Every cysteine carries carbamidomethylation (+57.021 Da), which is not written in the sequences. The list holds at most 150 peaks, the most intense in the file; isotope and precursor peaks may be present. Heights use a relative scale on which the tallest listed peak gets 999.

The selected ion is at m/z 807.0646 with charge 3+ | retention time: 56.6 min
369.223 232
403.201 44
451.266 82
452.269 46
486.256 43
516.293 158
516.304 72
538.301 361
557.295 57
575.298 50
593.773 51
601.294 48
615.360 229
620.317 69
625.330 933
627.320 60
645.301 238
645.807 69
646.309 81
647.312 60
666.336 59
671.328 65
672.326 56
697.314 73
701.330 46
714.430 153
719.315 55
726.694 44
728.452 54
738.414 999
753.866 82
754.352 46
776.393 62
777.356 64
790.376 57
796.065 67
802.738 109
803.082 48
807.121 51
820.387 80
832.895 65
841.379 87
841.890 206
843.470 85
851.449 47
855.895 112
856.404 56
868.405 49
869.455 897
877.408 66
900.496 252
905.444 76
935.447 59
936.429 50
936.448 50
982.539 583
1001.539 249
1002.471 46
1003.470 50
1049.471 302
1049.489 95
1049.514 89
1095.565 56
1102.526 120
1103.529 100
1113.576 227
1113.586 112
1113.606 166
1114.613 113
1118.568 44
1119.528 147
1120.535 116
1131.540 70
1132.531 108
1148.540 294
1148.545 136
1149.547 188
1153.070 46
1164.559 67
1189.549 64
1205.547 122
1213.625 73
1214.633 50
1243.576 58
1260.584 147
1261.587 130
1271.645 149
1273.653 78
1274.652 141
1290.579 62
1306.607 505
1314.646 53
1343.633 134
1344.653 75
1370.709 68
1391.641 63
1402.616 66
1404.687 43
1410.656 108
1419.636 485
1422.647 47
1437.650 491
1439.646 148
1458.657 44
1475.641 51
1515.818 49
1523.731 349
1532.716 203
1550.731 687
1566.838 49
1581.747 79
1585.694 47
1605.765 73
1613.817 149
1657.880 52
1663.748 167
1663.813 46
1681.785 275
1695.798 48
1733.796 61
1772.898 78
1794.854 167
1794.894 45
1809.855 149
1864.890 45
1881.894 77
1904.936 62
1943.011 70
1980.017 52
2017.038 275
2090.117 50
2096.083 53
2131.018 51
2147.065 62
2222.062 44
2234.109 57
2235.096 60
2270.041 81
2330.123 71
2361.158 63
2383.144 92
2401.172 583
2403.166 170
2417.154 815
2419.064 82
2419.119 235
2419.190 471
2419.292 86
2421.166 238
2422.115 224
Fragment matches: 451.266 is y3, 538.301 is y4, 625.330 is y5, 738.414 is y6, 869.455 is y7, 982.539 is y8, 1113.576 is y9, 557.295 is y9 2+, 1271.645 is y11, 1370.709 is y12, 2147.065 is y20, 2234.109 is y21, 1153.070 is y22 2+, 620.317 is b6, 820.387 is b8, 877.408 is b9, 1049.471 is b11, 1148.540 is b12, 1205.547 is b13, 1306.607 is b14, 1437.650 is b15, 719.315 is b15 2+, 1550.731 is b16, 1681.785 is b17, 841.379 is b17 2+, 1794.854 is b18, 1881.894 is b19, 851.449 is y7-H2O, 1095.565 is y9-H2O, 627.320 is y11-H2O 2+, 1581.747 is y15-H2O, 645.301 is b14-NH3 2+, 1419.636 is b15-H2O, 1532.716 is b16-H2O, 1663.748 is b17-H2O, 1864.890 is b19-NH3, 1120.535 is a12, 2419.190 is prec, 403.201 is int. GTML, 452.269 is y3 13C, 645.807 is b14-NH3 2+ 13C, 646.309 is b14-NH3 2+ 13C2, 1149.547 is b12 13C, 2235.096 is y21 13C
Candidates:
1. NASPHIAEGN(+0.98)GVGTMLMLSSYIR (highly likely, 95%)
Mods: deamidation on N10; Monoisotopic mass: 2418.1672 Da; Precursor error: +2.0 ppm; Bond coverage: 16 of 22; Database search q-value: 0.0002; From protein: Class A beta-lactamase-related serine hydrolase (D1632_04135, A0A3M7LGF2); Species: Chryseobacterium nematophagum; Measured neutral mass: 2418.172 Da

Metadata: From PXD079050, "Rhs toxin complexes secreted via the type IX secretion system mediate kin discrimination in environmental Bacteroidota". The sample comes from Chryseobacterium nematophagum. Conditions of this sample: material: culture supernatant (secreted proteins); time: overnight culture; extract: TCA precipitation. Digestion was done with trypsin. Source instrument: timsTOF HT.